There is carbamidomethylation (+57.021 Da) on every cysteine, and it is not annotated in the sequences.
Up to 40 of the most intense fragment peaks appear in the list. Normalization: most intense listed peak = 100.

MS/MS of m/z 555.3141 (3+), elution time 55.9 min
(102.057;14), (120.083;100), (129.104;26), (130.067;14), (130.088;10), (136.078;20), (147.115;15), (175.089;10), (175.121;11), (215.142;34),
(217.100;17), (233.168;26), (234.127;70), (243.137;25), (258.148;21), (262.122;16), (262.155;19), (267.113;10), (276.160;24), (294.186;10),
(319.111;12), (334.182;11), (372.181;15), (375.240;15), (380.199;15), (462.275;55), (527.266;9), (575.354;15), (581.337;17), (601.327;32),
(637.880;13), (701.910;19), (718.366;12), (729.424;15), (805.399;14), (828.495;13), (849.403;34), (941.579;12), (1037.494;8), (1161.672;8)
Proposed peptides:
1) NFGALGYLVKPLDEK, secure, 99%
Modifications: none
Molecular formula: C78H122N18O22
Calculated monoisotopic mass: 1662.8981 Da
Mass error: +13.4 ppm
Matched intensity: 54%
Protein: ANTAR domain-containing response regulator (RAK27_04040, A0AAW9K3L4)
Species: Carnobacterium maltaromaticum
Precursor neutral mass: 1662.920 Da
Order not fixed by the main ion series: N1-F2, G3-A4, G6-Y7, P11-D13
Peak annotations: 147.12 is y1, 276.16 is y2, 601.33 is y5, 729.42 is y6, 828.50 is y7, 941.58 is y8, 1161.67 is y10, 581.34 is y10^2+, 637.88 is y11^2+, 701.91 is y13^2+, 262.12 is b2, 129.10 is y1-18, 130.09 is y1-17, 258.15 is y2-18, 234.13 is a2, 334.18 is internal LGY, 102.06 is Imm-E, 120.08 is Imm-F, 136.08 is Imm-Y

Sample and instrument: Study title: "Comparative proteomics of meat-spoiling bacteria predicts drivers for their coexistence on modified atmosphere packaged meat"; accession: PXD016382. Experimental condition: material: bacterial cells; medium: meat simulation medium; time: exponential growth phase. The enzyme used for digestion was trypsin. Spectra from Q Exactive HF-X, fragmentation method HCD.